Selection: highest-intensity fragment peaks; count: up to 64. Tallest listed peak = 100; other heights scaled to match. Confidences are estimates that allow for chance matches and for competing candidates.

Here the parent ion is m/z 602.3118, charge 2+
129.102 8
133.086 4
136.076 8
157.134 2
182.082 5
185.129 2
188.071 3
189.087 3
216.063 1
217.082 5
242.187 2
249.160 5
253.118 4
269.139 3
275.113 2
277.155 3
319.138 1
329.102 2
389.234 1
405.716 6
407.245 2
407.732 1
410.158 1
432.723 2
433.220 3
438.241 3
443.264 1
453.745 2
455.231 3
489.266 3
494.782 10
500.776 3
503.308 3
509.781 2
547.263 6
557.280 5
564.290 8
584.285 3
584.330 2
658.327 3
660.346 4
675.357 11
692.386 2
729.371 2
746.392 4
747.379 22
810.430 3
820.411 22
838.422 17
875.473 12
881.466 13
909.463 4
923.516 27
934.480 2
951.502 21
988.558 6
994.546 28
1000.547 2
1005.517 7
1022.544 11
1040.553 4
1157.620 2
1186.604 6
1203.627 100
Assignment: REFNKYLAY (confidence 0.99)
PTMs: none
Molecular formula: C57H82N14O15
Calculated mass: 1202.6084 Da
Matched intensity: 38%
Bond coverage: 6 of 8
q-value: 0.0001
Source protein: Lysine-specific demethylase 4C (KDM4C, Q9H3R0)
Protein positions: 27-35
Taxon: Homo sapiens
Neutral mass: 1202.609 Da
Residues whose order the peaks leave open: R1-F3
What each peak is: {"136.076": "immonium Y", "182.082": "y(1)", "253.118": "y(2)", "433.220": "b(3)", "547.263": "b(4)", "658.327": "b(5)-NH3", "675.357": "b(5)", "810.430": "a(6)", "820.411": "b(6)-H2O", "838.422": "b(6)", "923.516": "a(7)", "934.480": "b(7)-NH3", "951.502": "b(7)", "994.546": "a(8)", "1005.517": "b(8)-NH3", "1022.544": "b(8)"}
Further peaks fit a co-eluting peptide: SELKSGRLEW (2+, m/z 602.82): b(2) 217.082, y(5) 660.346, y(6) 747.379, y(7) 875.473, y(8) 988.558, b(9) 1000.547

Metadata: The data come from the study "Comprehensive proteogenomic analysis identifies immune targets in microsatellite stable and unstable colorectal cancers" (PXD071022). This one is from Homo sapiens. Sample details: material: primary tumor tissue (sigmoid colon); clinical group: colon adenocarcinoma; extract: HLA class I peptides (W6/32 immunoprecipitation). Protease: none. Recorded on Orbitrap Ascend.